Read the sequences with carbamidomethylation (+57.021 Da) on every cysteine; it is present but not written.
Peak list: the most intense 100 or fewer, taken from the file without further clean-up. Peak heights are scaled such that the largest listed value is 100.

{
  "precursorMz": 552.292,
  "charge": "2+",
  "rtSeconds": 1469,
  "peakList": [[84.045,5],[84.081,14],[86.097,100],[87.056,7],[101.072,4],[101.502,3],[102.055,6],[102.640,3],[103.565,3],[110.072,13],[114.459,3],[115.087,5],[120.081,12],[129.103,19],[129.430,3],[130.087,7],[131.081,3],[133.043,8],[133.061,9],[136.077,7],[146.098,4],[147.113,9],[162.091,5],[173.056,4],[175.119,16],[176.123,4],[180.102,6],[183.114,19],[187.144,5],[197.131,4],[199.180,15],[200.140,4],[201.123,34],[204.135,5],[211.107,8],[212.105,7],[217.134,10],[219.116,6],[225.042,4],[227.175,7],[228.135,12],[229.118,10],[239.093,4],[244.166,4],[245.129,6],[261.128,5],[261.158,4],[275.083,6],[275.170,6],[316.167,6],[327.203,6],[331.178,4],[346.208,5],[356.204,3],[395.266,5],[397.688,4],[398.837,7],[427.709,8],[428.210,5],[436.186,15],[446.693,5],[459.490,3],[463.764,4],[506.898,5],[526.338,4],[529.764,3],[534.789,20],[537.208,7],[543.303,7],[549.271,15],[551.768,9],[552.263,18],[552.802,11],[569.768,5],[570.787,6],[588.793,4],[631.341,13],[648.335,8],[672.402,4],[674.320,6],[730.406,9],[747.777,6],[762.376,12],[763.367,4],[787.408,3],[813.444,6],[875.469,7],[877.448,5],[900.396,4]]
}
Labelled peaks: y1 at 147.113 | y3 at 436.186 | y4 at 549.271 | y5 at 648.335 | y6 at 762.376 | y7 at 875.469 | b2 at 229.118 | y1-H2O at 129.103 | y1-NH3 at 130.087 | b2-H2O at 211.107 | a1 at 102.055 | a2 at 201.123 | int VIN at 327.203 | immonium E-H2O at 84.045 | immonium K-NH3 at 84.081 | immonium L/I at 86.097 | immonium N at 87.056 | immonium C(cam) at 133.043
Peptide call: EVINVLCEK (confident, 99%)
PTMs: only the fixed ones; Theoretical neutral mass: 1102.5692 Da; Protein match: Myosin-A (MyoA, Q8IDR3); Residues: 526-534; Taxon: Plasmodium falciparum

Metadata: In terms of species, the sample is from Plasmodium falciparum 3D7. The peptides come from proteins digested with trypsin. Instrument: Q Exactive HF, HCD.